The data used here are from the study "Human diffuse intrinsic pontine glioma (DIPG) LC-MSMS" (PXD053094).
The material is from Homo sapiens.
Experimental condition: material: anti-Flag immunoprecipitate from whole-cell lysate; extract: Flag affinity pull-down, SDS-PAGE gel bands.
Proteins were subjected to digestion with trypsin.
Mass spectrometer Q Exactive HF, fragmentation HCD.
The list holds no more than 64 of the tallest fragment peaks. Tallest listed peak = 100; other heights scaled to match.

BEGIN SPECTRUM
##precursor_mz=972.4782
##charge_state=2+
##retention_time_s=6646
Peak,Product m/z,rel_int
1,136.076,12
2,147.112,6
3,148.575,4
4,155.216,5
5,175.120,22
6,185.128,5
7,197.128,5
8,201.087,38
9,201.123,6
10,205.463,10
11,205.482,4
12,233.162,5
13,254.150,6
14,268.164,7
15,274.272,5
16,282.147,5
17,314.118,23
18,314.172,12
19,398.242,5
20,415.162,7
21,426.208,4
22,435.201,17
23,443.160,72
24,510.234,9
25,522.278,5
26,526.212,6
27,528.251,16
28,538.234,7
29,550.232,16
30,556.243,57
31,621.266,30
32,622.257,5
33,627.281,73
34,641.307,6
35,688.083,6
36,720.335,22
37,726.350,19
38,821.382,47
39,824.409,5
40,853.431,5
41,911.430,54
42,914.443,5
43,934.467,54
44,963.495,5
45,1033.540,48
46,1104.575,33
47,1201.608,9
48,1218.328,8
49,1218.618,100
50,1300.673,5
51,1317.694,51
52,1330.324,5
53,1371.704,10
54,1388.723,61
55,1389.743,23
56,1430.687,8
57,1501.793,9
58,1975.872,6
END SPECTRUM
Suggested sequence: [Gln->pyro-Glu]-QMAEIAVNAVLTVADMER
Certainty: secure, 99%
Mods: cyclisation to pyroglutamate on the N-terminus
Formula: C82H138N22O28S2
Monoisotopic mass: 1942.9492 Da
Error: -3.8 ppm
Intensity explained: 81%
Bonds covered: 14 of 17
From protein: T-complex protein 1 subunit epsilon (CCT5, P48643)
Measured neutral mass: 1942.942 Da
Annotation:
| m/z | ion |
|---|---|
| 175.120 | y1 |
| 185.128 | int(IA) |
| 201.087 | int(AE) |
| 201.123 | int(TV) |
| 314.118 | b3 |
| 314.172 | int(AEI) |
| 398.242 | int(IAVN) |
| 435.201 | y3 |
| 443.160 | b4 |
| 528.251 | a5 |
| 538.234 | b5-18 |
| 550.232 | y4 |
| 556.243 | b5 |
| 621.266 | y5 |
| 627.281 | b6 |
| 720.335 | y6 |
| 726.350 | b7 |
| 821.382 | y7 |
| 911.430 | b9 |
| 934.467 | y8 |
| 1033.540 | y9 |
| 1104.575 | y10 |
| 1218.618 | y11 |
| 1317.694 | y12 |
| 1371.704 | y13-17 |
| 1388.723 | y13 |
| 1501.793 | y14 |